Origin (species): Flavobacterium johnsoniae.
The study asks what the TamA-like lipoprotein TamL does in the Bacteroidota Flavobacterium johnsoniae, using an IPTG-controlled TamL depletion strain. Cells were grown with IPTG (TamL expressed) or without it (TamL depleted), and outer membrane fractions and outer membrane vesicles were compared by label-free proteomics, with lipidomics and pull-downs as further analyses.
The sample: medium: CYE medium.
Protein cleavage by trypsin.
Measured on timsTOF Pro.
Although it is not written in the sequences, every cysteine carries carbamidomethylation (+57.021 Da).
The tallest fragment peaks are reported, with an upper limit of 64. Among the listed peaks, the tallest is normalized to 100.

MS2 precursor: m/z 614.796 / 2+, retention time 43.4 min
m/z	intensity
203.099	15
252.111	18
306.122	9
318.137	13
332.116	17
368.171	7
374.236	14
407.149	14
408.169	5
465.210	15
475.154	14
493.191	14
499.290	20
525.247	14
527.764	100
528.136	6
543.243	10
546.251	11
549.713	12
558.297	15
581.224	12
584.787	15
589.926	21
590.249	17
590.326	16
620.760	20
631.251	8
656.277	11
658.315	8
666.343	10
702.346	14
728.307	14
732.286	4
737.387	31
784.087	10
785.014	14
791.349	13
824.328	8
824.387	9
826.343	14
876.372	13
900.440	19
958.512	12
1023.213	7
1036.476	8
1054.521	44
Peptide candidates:
#1 SSPGYFSDLQK (90%)
Chemical formula: C55H81N13O19
Theoretical neutral mass: 1227.5772 Da
Intensity explained: 31%
Backbone bonds with an ion: 4 of 10
Species: Flavobacterium johnsoniae
Neutral mass: 1227.577 Da
Residues whose order the peaks leave open: P3-G4, S7-K11
Explained peaks: 527.764 = y9²⁺; 1054.521 = y9; 737.387 = y6; 900.440 = y7; 590.326 = y5; 465.210 = internal PGYF